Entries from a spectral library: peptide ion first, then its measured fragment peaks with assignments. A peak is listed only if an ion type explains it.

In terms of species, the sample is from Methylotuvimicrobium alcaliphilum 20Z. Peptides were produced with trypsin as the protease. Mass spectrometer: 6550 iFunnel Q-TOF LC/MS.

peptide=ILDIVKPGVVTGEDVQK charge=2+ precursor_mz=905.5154
70.0633 20 imm(P)
84.0798 24 imm(K-NH3)
86.0952 19 imm(L/I)
129.1006 49 y1-H2O
147.1112 56 y1
227.1769 21 b2
257.1587 15 y2-H2O
258.1479 17 y2-NH3
275.1677 28 y2
328.1852 15 int. DIV
342.2015 100 b3
374.2379 56 y3
427.2936 43 a4
441.2706 25 int. LDIV
455.2826 36 b4
554.3550 25 b5
618.3055 28 y5
628.8462 15 y12(2+)
776.3759 25 y7
875.4503 15 y8
897.0131 22 parent-NH3(2+)
1110.5631 13 y11-H2O
1128.5875 95 y11
1256.6759 32 y12
1321.7819 15 b13
1355.7557 16 y13
Confidence: 99%

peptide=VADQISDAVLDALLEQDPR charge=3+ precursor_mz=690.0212
72.0806 38 imm(V)
84.0453 5 imm(E-H2O)
86.0962 100 imm(L/I)
143.1160 7 a2
171.1096 7 b2
175.1168 7 y1
185.1640 21 int. VL-CO
213.1599 19 int. VL
227.1737 5 int. LL
229.1177 16 int. LD
272.1720 76 y2
284.1958 6 int. AVL
286.1411 8 b3
300.1535 8 int. LDA
315.1288 6 int. ADQ
328.1870 13 int. VLD
379.1935 4 y6(2+)
387.1992 8 y3
414.2000 6 b4
428.2150 5 int. ADQI
515.2568 11 y4
527.2802 10 b5
585.3066 5 y10(2+)
644.3021 30 y5
757.3868 28 y6
800.3781 9 b8
870.4645 4 y7
899.4479 16 b9
1056.5306 10 y9
1127.5519 4 b11
1198.5931 10 b12
Confidence: 99%

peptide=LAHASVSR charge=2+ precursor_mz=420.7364
72.0807 100 imm(V)
86.0958 93 imm(L/I)
110.0704 72 imm(H)
157.1331 21 a2
175.1188 57 y1
262.1504 32 y2
304.1747 12 b3-H2O
322.1859 39 b3
364.1956 83 y7(2+)
411.7302 37 parent-H2O(2+)
412.2270 45 parent-NH3(2+)
448.2516 58 y4
519.2871 80 y5
656.3428 28 y6
Confidence: 99%

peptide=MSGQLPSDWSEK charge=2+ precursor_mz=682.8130
86.0962 72 imm(L/I)
101.0695 14 imm(Q)
104.0524 14 imm(M)
147.1107 10 y1
191.0818 11 a2
219.0788 9 b2
273.1182 20 int. SGQ
276.0995 8 b3
299.1695 5 int. GQL
363.1867 11 y3
376.1612 4 y6(2+)
386.2006 8 int. SGQL
404.1579 27 b4
472.2229 6 y8-H2O(2+)
489.2491 5 a5
500.2177 10 b5-NH3
517.2430 34 b5
848.3784 100 y7
961.4612 21 y8
1146.5406 6 y10
1233.5740 6 y11
Confidence: 90%